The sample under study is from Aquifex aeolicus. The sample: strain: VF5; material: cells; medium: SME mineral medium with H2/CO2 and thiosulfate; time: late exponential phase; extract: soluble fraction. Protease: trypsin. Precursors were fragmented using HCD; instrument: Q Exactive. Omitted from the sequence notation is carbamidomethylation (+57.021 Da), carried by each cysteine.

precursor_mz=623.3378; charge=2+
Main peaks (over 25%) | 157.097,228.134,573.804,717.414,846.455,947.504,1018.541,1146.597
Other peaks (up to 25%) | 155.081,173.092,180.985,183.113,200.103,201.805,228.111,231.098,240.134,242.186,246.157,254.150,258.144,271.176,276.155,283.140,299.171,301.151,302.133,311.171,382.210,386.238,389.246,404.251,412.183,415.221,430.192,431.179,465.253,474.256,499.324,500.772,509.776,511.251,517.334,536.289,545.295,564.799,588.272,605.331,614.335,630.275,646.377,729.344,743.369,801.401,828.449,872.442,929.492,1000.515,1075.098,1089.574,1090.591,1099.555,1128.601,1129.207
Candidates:
#1 VGAATEAELKEK	0.99
Mods: none; Molecular formula: C53H92N14O20; Error: -0.1 ppm; Intensity explained: 87%; Bonds covered: 11 of 11; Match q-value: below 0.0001; Protein match: Chaperonin GroEL (groEL, O67943); Species: Aquifex aeolicus; Precursor neutral mass: 1244.661 Da
Peak annotations:
int. AT-H2O	155.081
b2+	157.097
int. AT	173.092
int. GAA	200.103
b3+	228.134
int. TE	231.098
int. LK	242.186
y2-H2O+	258.144
a4+	271.176
y2+	276.155
b4+	299.171
int. GAAT	301.151
int. ATE	302.133
b5-H2O+	382.210
y3-H2O+	386.238
y3+	404.251
y7-NH3++	415.221
int. TEAE	431.179
y8-H2O++	465.253
y8++	474.256
y4-H2O+	499.324
y9-H2O++	500.772
y9++	509.776
b6-H2O+	511.251
y4+	517.334
y10-H2O++	536.289
y10++	545.295
y11-H2O++	564.799
y11++	573.804
precursor-H2O++	614.335
y5+	646.377
y6+	717.414
b8+	729.344
y7-H2O+	828.449
y7+	846.455
y8-H2O+	929.492
y8+	947.504
y9+	1018.541
y10+	1089.574
b11+	1099.555
y11+	1146.597